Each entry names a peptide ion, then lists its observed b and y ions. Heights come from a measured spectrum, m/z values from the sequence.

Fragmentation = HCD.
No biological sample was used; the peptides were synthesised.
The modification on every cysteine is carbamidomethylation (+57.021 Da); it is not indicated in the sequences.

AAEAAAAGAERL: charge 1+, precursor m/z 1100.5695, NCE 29
272.124 8 b3
288.203 56 y2
343.161 10 b4
414.198 23 b5
485.235 33 b6
545.304 10 y5
556.273 23 b7
613.294 21 b8
616.341 5 y6
684.331 15 b9
687.378 5 y7
758.416 5 y8
813.374 8 b10
829.453 100 y9
958.495 5 y10
969.475 38 b11

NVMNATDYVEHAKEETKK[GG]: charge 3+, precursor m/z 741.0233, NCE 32
214.119 69 b2
261.156 40 y1
345.159 19 b3
389.251 20 y2
490.298 17 y3
607.312 12 y9++
619.341 10 y4
656.846 9 y10++
738.378 32 y11++
795.892 15 y12++
846.415 65 y13++
876.479 17 y6
881.934 38 y14++
938.955 67 y15++
1004.476 100 y16++
1084.575 16 y8
1312.686 11 y10

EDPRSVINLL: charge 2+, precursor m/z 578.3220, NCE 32
132.102 27 y1
245.077 8 b2
245.186 35 y2
342.669 2 b6++
399.211 4 b7++
456.233 10 b8++
512.775 3 b9++
684.331 16 b6
797.415 32 b7
911.458 100 b8
1024.542 15 b9

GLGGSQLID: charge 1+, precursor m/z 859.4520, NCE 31
171.113 11 b2
228.134 9 b3
285.156 18 b4
360.213 9 y3
372.188 15 b5
500.246 44 b6
613.330 100 b7
726.414 26 b8

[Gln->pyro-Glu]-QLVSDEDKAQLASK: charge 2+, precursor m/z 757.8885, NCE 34
147.113 41 y1
225.123 11 b2
234.145 100 y2
305.182 63 y3
324.192 47 b3
373.232 4 y7++
411.224 15 b4
418.266 35 y4
430.745 5 y8++
485.230 3 b9++
495.267 11 y9++
526.251 7 b5
546.325 21 y5
552.780 16 y10++
596.296 61 y11++
605.801 2 b11++
617.362 46 y6
645.830 22 y12++
655.293 8 b6
745.457 26 y7
860.484 32 y8
898.415 4 b8
969.452 22 b9
989.526 24 y9
1097.511 31 b10
1104.553 25 y10
1191.585 53 y11
1210.595 6 b11
1281.632 3 b12
1290.654 5 y12